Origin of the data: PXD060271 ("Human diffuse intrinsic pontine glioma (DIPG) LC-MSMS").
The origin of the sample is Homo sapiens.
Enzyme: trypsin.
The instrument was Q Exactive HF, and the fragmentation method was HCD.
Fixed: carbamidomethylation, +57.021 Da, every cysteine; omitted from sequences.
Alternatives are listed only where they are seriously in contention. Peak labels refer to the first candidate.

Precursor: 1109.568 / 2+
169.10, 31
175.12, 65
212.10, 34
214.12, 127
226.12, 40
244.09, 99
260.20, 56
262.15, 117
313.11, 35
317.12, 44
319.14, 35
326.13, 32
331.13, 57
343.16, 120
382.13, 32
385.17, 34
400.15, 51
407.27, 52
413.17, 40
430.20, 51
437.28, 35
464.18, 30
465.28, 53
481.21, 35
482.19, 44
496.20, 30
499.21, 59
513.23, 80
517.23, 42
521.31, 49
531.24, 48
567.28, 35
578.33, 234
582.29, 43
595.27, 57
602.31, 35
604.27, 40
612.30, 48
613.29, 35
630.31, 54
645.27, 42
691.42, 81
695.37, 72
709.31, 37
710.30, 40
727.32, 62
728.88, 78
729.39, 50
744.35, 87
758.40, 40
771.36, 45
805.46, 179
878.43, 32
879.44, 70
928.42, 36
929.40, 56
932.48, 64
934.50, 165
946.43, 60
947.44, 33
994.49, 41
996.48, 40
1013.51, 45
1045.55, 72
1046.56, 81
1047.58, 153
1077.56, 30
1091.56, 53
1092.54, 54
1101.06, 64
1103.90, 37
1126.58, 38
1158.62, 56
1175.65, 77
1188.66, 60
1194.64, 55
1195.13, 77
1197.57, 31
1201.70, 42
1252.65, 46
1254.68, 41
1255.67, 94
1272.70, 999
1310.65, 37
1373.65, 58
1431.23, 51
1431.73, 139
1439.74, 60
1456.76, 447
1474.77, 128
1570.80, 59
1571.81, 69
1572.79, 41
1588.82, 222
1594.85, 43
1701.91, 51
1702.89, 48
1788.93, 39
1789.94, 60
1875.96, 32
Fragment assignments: 1272.70 y11 | 1456.76 y12-H2O | 578.33 y5 | 1588.82 y13 | 805.46 y7 | 934.50 y8 | 1047.58 y9 | 1474.77 y12 | 214.12 b2 | 343.16 b3 | 244.09 NE internal | 1255.67 y11-NH3 | 744.35 b7 | 691.42 y6 | 728.88 y12-H2O 2+ | 1175.65 y10 | 695.37 PQLENI internal | 1101.06 p-NH3 2+ | 727.32 b7-NH3 | 1789.94 y15 M+1 | 946.43 b8 | 499.21 b5-H2O | 1570.80 y13-H2O | 331.13 NES internal | 929.40 b8-NH3 | 260.20 y2 | 1158.62 y10-NH3 | 630.31 b6 | 407.27 y3 | 1701.91 y14 | 430.20 b4 | 521.31 y4 | 612.30 b6-H2O | 317.12 NW[+15.9949] internal | 582.29 PQLEN internal | 517.23 b5 | 994.49 y17-NH3 2+ | 1254.68 y11-H2O | 413.17 b4-NH3 | 226.12 PQ internal | 1788.93 y15 | 928.42 b8-H2O | 613.29 b6-NH3 | 313.11 NES-H2O internal | 319.14 GNF internal | 326.13 b3-NH3 | 1875.96 y16
Top hit: VNESSLNW[+15.9949]PQLENIGNFIK
Reliability: high, 90%
Competing matches: n/a
Matched intensity: 64%; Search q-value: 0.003; Protein's organism: Homo sapiens